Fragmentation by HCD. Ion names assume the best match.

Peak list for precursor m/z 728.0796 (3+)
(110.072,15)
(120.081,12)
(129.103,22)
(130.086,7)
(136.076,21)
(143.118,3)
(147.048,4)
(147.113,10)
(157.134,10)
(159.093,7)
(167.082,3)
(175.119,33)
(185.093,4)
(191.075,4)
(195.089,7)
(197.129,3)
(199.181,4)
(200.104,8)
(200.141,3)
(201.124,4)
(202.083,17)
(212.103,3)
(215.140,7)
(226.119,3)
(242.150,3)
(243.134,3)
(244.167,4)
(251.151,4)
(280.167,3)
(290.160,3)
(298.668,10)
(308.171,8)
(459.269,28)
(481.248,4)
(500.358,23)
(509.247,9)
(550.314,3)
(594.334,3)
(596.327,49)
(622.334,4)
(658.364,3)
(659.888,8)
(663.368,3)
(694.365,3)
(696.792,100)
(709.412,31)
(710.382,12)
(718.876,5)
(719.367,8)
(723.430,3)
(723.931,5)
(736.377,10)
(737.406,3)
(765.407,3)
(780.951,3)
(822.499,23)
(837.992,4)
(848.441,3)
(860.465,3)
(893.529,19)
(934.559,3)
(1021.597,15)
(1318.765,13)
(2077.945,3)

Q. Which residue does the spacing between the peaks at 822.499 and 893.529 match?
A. The residue matching the gap of 71.030 is alanine (A), residue mass 71.037.

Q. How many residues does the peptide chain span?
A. 20 residues long.

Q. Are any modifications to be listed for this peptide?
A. The answer is no.

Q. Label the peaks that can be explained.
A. 175.119 -> y1, 459.269 -> y4, 596.327 -> y5, 298.668 -> y5++, 709.412 -> y6, 822.499 -> y7, 893.529 -> y8, 1021.597 -> y9, 1318.765 -> y12, 659.888 -> y12++, 723.931 -> y13++, 780.951 -> y14++, 202.083 -> b2, 509.247 -> b5, 622.334 -> b6, 736.377 -> b7, 737.406 -> b14++, 594.334 -> a6, 167.082 -> internal PS-H2O, 185.093 -> internal PS, 195.089 -> internal GH, 200.104 -> internal QA, 201.124 -> internal SI, 242.150 -> internal IQ, 251.151 -> internal HL, 308.171 -> internal LGH, 110.072 -> immonium H

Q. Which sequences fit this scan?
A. SNLGHLNKPSIQALIHGLNR, near certain